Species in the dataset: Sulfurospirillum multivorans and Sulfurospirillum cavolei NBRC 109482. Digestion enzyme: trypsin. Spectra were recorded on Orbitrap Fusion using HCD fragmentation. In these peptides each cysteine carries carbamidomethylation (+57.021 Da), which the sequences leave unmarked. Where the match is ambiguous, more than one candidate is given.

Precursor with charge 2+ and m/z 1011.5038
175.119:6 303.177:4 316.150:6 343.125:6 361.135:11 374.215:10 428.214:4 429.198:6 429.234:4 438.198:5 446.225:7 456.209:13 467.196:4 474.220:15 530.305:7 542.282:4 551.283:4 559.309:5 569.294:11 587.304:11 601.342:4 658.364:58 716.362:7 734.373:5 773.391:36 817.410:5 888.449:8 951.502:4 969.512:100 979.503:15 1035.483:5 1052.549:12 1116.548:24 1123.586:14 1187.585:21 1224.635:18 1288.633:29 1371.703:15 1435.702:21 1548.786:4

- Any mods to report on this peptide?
  Yes, it has oxidation on M10 and deamidation on N13.

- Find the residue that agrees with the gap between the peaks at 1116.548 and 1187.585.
  Difference 71.037, in line with alanine (A) (residue mass 71.037).

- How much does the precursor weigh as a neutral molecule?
  2020.993 Da = 2 × (m/z − 1.00728).

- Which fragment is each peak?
  175.119: y1
303.177: y2
316.150: SDL internal
343.125: b4-H2O
361.135: b4
374.215: y3
429.234: SDLL internal
446.225: a5
456.209: b5-H2O
467.196: FTAM[+15.9949] internal
474.220: b5
530.305: y5
559.309: a6
569.294: b6-H2O
587.304: b6
601.342: y6
658.364: y7
716.362: b7-H2O
734.373: b7
773.391: y8
817.410: b8-H2O
888.449: b9-H2O
969.512: y10
979.503: precursor-CH4SO(2+)
1035.483: b10-H2O
1052.549: y11-CH4SO
1116.548: y11
1123.586: y12-CH4SO
1187.585: y12
1224.635: y13-CH4SO
1288.633: y13
1371.703: y14-CH4SO
1435.702: y14
1548.786: y15

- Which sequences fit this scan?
  GTSDLLFTAM[+15.9949]PVN[+0.9840]GAGVAQR
P(correct): 0.99

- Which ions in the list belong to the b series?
  b4, b5, b6 and b7.

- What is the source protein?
  Porin (SMUL_3013, A0AA86DZD5, Sulfurospirillum multivorans), residues 300 to 319.

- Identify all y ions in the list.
  y1, y2, y3, y5, y6, y7, y8, y10, y11, y12, y13, y14 and y15.

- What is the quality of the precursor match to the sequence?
  The mass error is +2.1 ppm, as the calculated m/z is 1011.5017.